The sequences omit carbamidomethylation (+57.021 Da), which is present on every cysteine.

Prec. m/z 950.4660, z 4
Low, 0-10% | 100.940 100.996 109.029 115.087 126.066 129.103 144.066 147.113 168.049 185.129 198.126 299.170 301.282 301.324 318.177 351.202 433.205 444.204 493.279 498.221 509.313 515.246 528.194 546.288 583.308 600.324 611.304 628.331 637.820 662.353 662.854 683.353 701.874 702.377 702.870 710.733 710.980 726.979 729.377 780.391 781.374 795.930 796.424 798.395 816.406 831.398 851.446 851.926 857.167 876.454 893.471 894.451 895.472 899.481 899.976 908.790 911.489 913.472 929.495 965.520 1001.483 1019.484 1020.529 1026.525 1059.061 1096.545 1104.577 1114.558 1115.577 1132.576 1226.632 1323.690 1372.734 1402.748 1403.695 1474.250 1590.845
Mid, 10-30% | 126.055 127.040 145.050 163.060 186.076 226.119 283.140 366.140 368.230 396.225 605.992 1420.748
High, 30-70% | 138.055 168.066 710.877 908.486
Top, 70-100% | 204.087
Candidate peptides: no peptide assigned

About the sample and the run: The sample was prepared from Homo sapiens. Sample details: material: articular cartilage; clinical group: normal (Collins grade 0-1); treatment: no treatment; time: 21 days culture; medium: low-glucose phenol red-free DMEM. Proteolysis was carried out with trypsin. For these measurements the instrument was Q Exactive HF-X and fragmentation was done by HCD.